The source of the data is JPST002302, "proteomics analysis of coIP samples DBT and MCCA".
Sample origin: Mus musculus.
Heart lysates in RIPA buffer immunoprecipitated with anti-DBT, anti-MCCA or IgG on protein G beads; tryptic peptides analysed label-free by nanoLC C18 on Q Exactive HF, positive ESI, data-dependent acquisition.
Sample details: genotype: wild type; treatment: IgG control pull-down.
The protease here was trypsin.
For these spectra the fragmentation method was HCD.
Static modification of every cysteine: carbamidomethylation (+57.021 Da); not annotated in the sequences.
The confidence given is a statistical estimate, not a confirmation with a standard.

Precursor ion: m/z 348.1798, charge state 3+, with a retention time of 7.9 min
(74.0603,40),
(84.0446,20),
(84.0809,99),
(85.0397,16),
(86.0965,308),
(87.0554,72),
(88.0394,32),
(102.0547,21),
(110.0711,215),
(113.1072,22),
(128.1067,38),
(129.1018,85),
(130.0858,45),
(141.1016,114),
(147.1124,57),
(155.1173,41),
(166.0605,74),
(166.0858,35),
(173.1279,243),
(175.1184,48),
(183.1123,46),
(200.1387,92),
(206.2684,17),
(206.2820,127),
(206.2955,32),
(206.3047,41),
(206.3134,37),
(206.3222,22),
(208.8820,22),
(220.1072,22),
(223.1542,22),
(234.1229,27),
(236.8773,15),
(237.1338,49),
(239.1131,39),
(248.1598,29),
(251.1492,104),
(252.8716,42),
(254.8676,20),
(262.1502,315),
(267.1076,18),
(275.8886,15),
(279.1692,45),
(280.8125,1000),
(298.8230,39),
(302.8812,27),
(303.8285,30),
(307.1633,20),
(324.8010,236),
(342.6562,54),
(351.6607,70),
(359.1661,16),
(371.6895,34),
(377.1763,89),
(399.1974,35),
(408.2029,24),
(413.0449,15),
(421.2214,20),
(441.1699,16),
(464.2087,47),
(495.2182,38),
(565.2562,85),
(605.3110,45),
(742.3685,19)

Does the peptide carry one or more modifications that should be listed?
Yes, namely deamidation on N7.

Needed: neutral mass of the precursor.
The calculation (m/z − 1.00728) × 3 returns 1041.518 Da.

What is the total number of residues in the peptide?
The peptide is 9 residues long.

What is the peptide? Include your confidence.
{"NLIHTSN(deam)SR": "firm"}

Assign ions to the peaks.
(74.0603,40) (Imm-T),
(84.0446,20) (unknown),
(84.0809,99) (unknown),
(85.0397,16) (unknown),
(86.0965,308) (Imm-L/I),
(87.0554,72) (a1),
(88.0394,32) (unknown),
(102.0547,21) (unknown),
(110.0711,215) (Imm-H),
(113.1072,22) (unknown),
(128.1067,38) (unknown),
(129.1018,85) (unknown),
(130.0858,45) (unknown),
(141.1016,114) (unknown),
(147.1124,57) (unknown),
(155.1173,41) (unknown),
(166.0605,74) (unknown),
(166.0858,35) (unknown),
(173.1279,243) (unknown),
(175.1184,48) (y1),
(183.1123,46) (unknown),
(200.1387,92) (a2),
(206.2684,17) (unknown),
(206.2820,127) (unknown),
(206.2955,32) (unknown),
(206.3047,41) (unknown),
(206.3134,37) (unknown),
(206.3222,22) (unknown),
(208.8820,22) (unknown),
(220.1072,22) (unknown),
(223.1542,22) (unknown),
(234.1229,27) (unknown),
(236.8773,15) (unknown),
(237.1338,49) (unknown),
(239.1131,39) (unknown),
(248.1598,29) (unknown),
(251.1492,104) (unknown),
(252.8716,42) (unknown),
(254.8676,20) (unknown),
(262.1502,315) (y2),
(267.1076,18) (unknown),
(275.8886,15) (unknown),
(279.1692,45) (unknown),
(280.8125,1000) (unknown),
(298.8230,39) (unknown),
(302.8812,27) (unknown),
(303.8285,30) (unknown),
(307.1633,20) (unknown),
(324.8010,236) (unknown),
(342.6562,54) (y6-H2O^2+),
(351.6607,70) (y6^2+),
(359.1661,16) (y3-H2O),
(371.6895,34) (unknown),
(377.1763,89) (y3),
(399.1974,35) (y7-H2O^2+),
(408.2029,24) (y7^2+),
(413.0449,15) (unknown),
(421.2214,20) (unknown),
(441.1699,16) (internal HTSN(deam)),
(464.2087,47) (y4),
(495.2182,38) (unknown),
(565.2562,85) (y5),
(605.3110,45) (unknown),
(742.3685,19) (unknown)

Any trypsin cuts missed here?
No, none.